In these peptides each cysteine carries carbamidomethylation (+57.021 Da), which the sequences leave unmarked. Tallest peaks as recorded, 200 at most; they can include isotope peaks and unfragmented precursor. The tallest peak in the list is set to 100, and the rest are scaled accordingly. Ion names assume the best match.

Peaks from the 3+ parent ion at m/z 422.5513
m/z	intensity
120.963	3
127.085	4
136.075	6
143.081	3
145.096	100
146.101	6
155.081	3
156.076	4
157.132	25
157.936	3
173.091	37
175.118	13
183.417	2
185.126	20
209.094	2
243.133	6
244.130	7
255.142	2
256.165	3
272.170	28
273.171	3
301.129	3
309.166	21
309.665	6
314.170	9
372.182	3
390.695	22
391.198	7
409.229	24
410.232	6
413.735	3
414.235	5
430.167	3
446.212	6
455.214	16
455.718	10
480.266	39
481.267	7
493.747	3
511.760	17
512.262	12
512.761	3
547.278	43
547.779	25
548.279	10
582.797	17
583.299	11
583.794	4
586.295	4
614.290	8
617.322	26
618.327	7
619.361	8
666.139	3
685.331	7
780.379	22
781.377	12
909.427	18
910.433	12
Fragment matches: y1 (175.118), y2 (272.170), y3 (409.229), y4 (480.266), y5 (617.322), y5(2+) (309.166), y6 (780.379), y6(2+) (390.695), y7 (909.427), y7(2+) (455.214), y8(2+) (511.760), y9(2+) (547.278), y10(2+) (582.797), b2 (173.091), b3 (244.130), y2-NH3 (255.142), y7-H2O(2+) (446.212), b2-H2O (155.081), a2 (145.096), int. AA (143.081), int. AL-CO (157.132), int. AL (185.126), int. LE (243.133), int. AAL (256.165), int. YH (301.129), int. ALE (314.170), int. EYH (430.167), Imm-Y (136.075), a2 iso1 (146.101), y2 iso1 (273.171), y5(2+) iso1 (309.665), y6(2+) iso1 (391.198), y3 iso1 (410.232), y7(2+) iso1 (455.718), y4 iso1 (481.267), y8(2+) iso1 (512.262), y8(2+) iso2 (512.761), y9(2+) iso1 (547.779), y9(2+) iso2 (548.279), y10(2+) iso1 (583.299), y5 iso1 (618.327), y6 iso1 (781.377), y7 iso1 (910.433)
Best match: TAALEYHAHPR
P(correct): 0.99
Alternative assignments: none
Modified residues: none
Molecular formula: C56H84N18O16
Intensity explained: 91%
Neutral mass: 1264.632 Da

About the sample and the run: Enzymatic digestion was performed using trypsin. Tandem mass spectra were obtained on Orbitrap Exploris 480 by means of HCD fragmentation.